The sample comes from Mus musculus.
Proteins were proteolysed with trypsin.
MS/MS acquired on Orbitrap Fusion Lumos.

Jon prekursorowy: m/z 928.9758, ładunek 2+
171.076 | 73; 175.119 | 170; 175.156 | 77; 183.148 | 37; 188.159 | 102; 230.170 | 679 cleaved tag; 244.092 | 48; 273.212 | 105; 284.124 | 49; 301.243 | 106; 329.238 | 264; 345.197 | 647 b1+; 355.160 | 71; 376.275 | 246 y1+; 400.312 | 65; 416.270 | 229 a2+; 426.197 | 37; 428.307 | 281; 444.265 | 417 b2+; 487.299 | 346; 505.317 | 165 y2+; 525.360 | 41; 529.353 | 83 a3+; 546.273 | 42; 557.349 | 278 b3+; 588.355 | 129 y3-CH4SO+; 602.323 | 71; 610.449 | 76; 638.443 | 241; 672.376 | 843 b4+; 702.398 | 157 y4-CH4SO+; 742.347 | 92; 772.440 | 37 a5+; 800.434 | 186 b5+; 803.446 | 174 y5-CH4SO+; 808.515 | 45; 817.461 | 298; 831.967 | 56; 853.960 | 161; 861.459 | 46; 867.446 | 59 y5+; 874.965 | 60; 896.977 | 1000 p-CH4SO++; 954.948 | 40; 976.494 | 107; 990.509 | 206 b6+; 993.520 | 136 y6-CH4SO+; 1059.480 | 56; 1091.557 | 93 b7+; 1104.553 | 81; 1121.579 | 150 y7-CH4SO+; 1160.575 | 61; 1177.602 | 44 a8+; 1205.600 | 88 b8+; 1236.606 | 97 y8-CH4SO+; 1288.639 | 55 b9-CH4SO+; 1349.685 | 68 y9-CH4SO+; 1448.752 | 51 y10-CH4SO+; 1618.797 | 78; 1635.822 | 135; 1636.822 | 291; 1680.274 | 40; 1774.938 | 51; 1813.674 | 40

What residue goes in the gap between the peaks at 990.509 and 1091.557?
Gap 101.048: threonine (T), residue mass 101.048.

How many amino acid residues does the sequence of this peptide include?
Its length is 11 residues.

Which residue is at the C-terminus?
It is lysine (K).

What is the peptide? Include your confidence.
1. [+229.1629]-DVLDQW[+3.9949]TNM[+15.9949]EK[+229.1629], probability 0.90

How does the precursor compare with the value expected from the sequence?
The deviation from the calculated m/z of 928.9769 is -1.1 ppm.

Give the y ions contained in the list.
y1, y2 and y5.

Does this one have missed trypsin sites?
No missed sites.

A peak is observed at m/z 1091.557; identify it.
At m/z 1091.557: b7+, corresponding to the first 7 residues (DVLDQWT), charge 1+.